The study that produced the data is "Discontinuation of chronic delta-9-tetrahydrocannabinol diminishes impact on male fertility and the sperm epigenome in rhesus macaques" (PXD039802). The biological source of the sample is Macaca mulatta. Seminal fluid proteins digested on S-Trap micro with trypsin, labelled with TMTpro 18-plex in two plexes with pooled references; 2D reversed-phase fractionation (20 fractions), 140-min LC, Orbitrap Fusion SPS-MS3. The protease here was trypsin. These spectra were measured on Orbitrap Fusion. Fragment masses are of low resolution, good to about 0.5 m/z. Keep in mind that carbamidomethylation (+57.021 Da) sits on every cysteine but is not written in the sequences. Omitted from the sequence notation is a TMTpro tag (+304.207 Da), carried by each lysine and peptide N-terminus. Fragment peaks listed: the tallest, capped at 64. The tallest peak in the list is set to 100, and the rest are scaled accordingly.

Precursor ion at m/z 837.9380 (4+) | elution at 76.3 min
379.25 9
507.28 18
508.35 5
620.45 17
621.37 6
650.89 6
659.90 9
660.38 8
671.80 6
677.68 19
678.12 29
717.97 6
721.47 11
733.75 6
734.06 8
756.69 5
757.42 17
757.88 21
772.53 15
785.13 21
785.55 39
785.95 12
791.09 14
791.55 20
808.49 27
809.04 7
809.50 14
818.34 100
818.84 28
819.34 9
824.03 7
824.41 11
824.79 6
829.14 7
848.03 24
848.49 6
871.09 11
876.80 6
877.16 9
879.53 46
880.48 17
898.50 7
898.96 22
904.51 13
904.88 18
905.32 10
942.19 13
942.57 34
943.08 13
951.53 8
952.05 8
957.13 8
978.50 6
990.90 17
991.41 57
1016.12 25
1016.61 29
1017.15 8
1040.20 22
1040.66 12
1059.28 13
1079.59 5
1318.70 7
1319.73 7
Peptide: HYSIRPTAGAQEGTQEPAATVASTLQFGR
Match confidence: firm
Modifications: only the fixed ones | Molecular formula: C139[13C]7H231N41[15N]2O47 | Theoretical neutral mass: 3347.7183 Da | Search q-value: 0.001 | Stretches of unproven order: H1-Q15, P17-A18, G28-R29
Fragment ions:
  379.25 y3
  507.28 y4
  620.45 y5
  721.47 y6
  808.49 y7
  879.53 y8
  978.50 y9
  1079.59 y10
  1318.70 y13
  659.90 y13^2
  951.53 b15^2
  1016.12 b16^2
  734.06 b18^3
  824.41 b21^3
  848.03 b22^3
  877.16 b23^3
  1040.20 b27^3
  1040.66 b6-H2O
  818.34 b21-H2O^3
  508.35 y4+i
  621.37 y5+i
  880.48 y8+i
  1319.73 y13+i